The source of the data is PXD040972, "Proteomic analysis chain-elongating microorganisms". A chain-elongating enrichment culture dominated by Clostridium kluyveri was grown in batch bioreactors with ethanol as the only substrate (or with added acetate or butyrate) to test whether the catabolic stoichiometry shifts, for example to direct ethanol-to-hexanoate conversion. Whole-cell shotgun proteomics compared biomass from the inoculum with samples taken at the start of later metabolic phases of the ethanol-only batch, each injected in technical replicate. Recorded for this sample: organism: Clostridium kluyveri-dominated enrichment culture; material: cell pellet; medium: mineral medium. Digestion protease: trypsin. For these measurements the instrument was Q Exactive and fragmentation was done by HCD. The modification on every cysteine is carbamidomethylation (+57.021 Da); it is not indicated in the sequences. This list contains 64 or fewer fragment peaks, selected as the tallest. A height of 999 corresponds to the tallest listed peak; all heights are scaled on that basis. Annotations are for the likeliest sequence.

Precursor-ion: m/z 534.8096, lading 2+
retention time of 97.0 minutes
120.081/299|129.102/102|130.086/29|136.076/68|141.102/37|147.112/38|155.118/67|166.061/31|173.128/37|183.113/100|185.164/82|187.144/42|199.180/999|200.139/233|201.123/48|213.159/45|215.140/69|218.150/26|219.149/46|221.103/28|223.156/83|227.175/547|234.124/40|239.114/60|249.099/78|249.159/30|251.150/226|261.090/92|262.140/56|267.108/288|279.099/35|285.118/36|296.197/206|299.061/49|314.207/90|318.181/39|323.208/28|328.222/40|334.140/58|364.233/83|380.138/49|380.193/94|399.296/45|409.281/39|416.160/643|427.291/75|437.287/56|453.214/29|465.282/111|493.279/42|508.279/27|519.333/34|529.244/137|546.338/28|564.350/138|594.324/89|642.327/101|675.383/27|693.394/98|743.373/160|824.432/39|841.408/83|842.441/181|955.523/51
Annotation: y(2) at 279.099, y(3) at 416.160, y(4) at 529.244, y(5) at 642.327, y(6) at 743.373, y(7) at 842.441, y(8) at 955.523, b(2) at 227.175, b(4) at 427.291, y(2)-18 at 261.090, y(7)-18 at 824.432, b(4)-18 at 409.281, a(2) at 199.180, a(4) at 399.296, int VT-28 at 173.128, int VT-18 at 183.113, int LV-28 at 185.164, int TL-28 at 187.144, int VT at 201.123, int LV at 213.159, int TL at 215.140, int LH-28 at 223.156, int HE-28 at 239.114, int HE-18 at 249.099, int LH at 251.150, int HE at 267.108, int LVT-18 at 296.197, int LVT at 314.207, int TLL at 328.222, int LLH at 364.233, int LHE at 380.193, int TLLH at 465.282, int LLHE at 493.279
Hits:
#1 ILVTLLHEM - near certain
Error: -0.2 ppm
Explained intensity: 71%
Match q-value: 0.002
Peptide ends: one end was not made by the enzyme
Residues whose order the peaks leave open: E8-M9